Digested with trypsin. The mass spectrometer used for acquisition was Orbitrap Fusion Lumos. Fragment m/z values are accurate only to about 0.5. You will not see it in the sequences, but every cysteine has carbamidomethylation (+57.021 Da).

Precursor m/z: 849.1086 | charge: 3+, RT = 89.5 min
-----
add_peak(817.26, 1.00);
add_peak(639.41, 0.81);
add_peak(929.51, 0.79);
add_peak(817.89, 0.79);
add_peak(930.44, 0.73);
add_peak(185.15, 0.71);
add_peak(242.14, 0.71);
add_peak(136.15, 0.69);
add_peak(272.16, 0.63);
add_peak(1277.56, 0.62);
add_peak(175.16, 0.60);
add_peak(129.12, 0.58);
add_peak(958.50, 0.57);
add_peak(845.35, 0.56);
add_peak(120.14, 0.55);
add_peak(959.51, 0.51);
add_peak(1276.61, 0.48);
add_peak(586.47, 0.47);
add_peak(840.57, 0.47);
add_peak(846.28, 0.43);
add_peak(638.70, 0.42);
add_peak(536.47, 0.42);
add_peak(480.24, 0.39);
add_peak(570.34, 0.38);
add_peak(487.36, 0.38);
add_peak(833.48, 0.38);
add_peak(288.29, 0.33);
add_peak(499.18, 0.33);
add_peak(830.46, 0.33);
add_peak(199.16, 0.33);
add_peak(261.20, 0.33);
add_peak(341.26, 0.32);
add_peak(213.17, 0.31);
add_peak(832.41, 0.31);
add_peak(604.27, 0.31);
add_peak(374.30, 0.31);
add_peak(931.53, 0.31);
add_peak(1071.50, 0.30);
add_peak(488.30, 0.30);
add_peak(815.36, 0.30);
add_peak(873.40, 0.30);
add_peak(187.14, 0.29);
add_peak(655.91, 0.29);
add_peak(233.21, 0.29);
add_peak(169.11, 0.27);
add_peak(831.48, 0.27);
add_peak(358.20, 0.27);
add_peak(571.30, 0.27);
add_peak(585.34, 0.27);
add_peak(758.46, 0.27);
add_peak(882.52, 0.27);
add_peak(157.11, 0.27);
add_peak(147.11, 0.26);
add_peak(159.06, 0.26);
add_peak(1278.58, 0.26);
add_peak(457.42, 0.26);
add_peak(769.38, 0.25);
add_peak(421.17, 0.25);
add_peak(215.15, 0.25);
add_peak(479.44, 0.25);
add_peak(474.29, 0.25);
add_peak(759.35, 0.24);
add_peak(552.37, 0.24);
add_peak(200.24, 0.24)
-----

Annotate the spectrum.
175.16: y1, 272.16: y2, 499.18: y5, 570.34: y6, 758.46: y8, 815.36: y9, 929.51: y11, 1276.61: y14, 638.70: y14²⁺, 242.14: b2, 341.26: b3, 585.34: b5, 845.35: b7, 958.50: b8, 1071.50: b9, 157.11: y1-H2O, 552.37: y6-H2O, 136.15: Imm-Y

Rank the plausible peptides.
- IQVDEPYILVVPSYGGGGMAGAVPR - 0.99

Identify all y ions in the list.
y1, y2, y5, y6, y8, y9, y11 and y14.